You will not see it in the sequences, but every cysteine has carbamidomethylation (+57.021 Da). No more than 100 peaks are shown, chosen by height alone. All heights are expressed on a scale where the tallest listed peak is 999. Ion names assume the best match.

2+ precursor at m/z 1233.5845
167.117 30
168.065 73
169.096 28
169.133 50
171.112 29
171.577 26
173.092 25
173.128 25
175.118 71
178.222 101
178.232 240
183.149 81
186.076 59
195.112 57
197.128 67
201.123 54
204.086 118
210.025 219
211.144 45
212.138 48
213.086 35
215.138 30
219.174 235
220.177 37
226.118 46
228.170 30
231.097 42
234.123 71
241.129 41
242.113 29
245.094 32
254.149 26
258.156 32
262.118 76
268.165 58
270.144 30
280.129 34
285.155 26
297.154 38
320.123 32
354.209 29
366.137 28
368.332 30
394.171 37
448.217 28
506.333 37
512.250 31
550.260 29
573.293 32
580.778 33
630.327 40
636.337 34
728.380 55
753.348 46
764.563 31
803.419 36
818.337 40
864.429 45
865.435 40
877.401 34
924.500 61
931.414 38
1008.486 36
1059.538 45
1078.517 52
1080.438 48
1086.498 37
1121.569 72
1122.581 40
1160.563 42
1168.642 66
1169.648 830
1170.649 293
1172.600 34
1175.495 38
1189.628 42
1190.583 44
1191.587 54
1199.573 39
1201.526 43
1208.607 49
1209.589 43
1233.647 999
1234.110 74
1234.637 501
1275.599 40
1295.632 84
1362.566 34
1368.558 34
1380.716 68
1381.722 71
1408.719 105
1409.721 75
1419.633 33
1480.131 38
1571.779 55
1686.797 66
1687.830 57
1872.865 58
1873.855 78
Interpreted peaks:
- 280.129: y3+ +FGG
- 394.171: y4+ +N
- 258.156: b2+ +TR
- 630.327: b5+ +PQF
- 864.429: b7+ +SF
- 1008.486: b9+ +GS
- 1121.569: b10+ +L
- 1208.607: b11+ +S
- 1295.632: b12+ +S
- 1408.719: b13+ +I
- 1571.779: b14+ +Y
- 1686.797: b15+ +D
- 1872.865: b17+ +AD
- 262.118: y3-H2O+
- 241.129: b2-NH3+
- 1190.583: b11-H2O+
- 1191.587: b11-NH3+
- 1380.716: a13+
- 865.435: b7+ isotope
- 1122.581: b10+ isotope
- 1381.722: a13+ isotope
- 1409.721: b13+ isotope
- 1873.855: b17+ isotope
Hits:
  TRPQFSFGSLSSIYDADTVNFGG (confidence 90%)
Calculated monoisotopic mass: 2465.1499 Da | Intensity explained: 17% | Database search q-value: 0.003 | Measured neutral mass: 2465.154 Da | Peptide ends: one end was not made by the enzyme | Residues the ladder does not order: T1-R2, P3-F5, S6-F7, G8-S9, A16-D17, T18-V19, F21-G23

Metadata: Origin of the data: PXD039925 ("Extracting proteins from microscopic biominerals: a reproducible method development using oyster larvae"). The analysed material came from Magallana hongkongensis. Method development for extracting proteins from microscopic biominerals, using the larval shells of the Hong Kong oyster. Shell proteins were extracted and analysed by bottom-up proteomics to establish a reproducible workflow. Conditions of this sample: material: larval shell; time: larva. Digestion protease: trypsin. Instrument: Orbitrap Fusion Lumos; fragmentation: HCD.